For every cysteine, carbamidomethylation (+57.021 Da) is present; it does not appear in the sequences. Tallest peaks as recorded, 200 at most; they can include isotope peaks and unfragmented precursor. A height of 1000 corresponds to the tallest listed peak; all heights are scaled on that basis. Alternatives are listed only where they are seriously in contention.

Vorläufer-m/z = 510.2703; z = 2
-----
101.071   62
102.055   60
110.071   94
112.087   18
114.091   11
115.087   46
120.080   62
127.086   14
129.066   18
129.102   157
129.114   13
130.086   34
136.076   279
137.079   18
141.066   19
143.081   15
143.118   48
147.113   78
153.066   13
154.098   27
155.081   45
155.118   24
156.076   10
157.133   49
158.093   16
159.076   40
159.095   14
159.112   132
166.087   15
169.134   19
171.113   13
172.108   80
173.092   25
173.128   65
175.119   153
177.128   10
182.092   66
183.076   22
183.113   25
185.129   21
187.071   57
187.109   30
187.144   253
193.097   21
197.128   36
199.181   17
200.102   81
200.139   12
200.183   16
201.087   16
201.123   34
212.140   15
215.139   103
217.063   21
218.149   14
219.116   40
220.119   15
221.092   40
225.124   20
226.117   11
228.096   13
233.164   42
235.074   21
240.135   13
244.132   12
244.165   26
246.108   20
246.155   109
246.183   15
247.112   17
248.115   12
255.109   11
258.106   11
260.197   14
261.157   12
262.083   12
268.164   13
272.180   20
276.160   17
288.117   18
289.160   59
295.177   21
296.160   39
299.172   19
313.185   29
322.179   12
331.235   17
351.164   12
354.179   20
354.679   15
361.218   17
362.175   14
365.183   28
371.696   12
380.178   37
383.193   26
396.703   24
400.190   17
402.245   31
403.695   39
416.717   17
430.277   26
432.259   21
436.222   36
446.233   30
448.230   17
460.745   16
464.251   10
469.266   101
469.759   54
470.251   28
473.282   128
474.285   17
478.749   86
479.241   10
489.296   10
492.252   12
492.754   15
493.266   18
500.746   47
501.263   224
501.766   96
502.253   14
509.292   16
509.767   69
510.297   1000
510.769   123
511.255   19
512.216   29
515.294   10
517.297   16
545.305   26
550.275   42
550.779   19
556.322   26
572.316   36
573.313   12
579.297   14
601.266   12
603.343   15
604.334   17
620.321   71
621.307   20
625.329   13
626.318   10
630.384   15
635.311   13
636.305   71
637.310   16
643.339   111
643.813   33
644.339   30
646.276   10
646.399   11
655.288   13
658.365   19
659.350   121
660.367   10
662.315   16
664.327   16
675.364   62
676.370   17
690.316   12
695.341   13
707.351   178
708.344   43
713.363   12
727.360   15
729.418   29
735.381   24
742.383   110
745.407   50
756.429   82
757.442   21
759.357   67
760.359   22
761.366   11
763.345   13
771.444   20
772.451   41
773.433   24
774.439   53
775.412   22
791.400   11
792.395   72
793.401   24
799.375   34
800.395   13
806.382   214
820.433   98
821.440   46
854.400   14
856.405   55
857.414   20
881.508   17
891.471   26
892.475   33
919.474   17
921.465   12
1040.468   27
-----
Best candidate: QALSM[Oxidation]AINR, 99%
Modified residues: oxidation on M5
Chemical formula: C41H74N14O14S
Theoretical neutral mass: 1018.5230 Da
Error: +3.0 ppm
Share of listed intensity explained: 21%
Measured neutral mass: 1018.526 Da
Order not fixed by the main ion series: none
Annotation: 175.119 y1; 289.160 y2; 402.245 y3; 473.282 y4; 620.321 y5; 707.351 y6; 354.179 y6^2; 820.433 y7; 891.471 y8; 446.233 y8^2; 200.102 b2; 313.185 b3; 158.093 y1-17; 556.322 y5-64; 690.316 y6-17; 322.179 y6-64^2; 182.092 b2-18; 183.076 b2-17; 295.177 b3-18; 296.160 b3-17; 383.193 b4-17; 601.266 b6-17; 713.363 b7-18; 101.071 a1; 172.108 a2; 501.263 prec-18^2; 299.172 internal AIN; 112.087 imm. R-17; 129.114 imm. R; 354.679 y6^2 iso1; 474.285 y4 iso1; 501.766 prec-18^2 iso1; 821.440 y7 iso1

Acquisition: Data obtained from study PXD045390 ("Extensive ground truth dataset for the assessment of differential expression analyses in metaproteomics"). The proteins underwent trypsin digestion. Instrument and fragmentation method: Orbitrap Exploris 480, HCD.